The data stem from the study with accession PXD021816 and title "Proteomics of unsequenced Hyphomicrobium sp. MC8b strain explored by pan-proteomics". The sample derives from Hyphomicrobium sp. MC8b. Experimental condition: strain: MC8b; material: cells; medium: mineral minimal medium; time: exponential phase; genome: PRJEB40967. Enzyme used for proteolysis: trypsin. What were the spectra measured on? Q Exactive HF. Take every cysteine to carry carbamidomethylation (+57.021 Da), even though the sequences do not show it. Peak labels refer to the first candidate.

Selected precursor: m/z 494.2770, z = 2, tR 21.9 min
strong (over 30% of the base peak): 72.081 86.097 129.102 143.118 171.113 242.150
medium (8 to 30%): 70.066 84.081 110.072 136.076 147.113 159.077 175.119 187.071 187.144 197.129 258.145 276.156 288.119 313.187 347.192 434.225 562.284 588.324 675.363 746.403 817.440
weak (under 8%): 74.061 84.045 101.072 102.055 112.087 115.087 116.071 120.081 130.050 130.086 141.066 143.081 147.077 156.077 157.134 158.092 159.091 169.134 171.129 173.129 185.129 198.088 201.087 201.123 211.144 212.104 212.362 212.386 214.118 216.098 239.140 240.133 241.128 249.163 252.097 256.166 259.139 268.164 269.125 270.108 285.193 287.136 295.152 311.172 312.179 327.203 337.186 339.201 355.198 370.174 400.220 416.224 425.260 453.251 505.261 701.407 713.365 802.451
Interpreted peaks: 84.045 (Imm-E-18), 84.081 (Imm-K-17), 86.097 (Imm-L/I), 101.072 (Imm-Q), 102.055 (Imm-E), 129.102 (y1-18), 130.086 (y1-17), 147.113 (y1), 242.150 (b2), 258.145 (y2-18), 270.108 (int. SAE-18), 276.156 (y2), 285.193 (a3), 288.119 (int. SAE), 312.179 (b6-18^2+), 313.187 (b3), 347.192 (y3), 400.220 (int. AQIS), 434.225 (y4), 675.363 (y6), 746.403 (y7)
Peptide: [+42.0106]-AKAQISAEK
Assignment confidence: 0.85
Close rivals: AK[+42.0106]AQISAEK (prob. 0.15)
Same sequence; the site is what is uncertain.
Molecular formula: C42H74N12O15; Calculated mass: 986.5397 Da; Backbone bonds with an ion: 6 of 8; Observed mass: 986.539 Da; Order not fixed by the main ion series: A1-K2, Q4-I5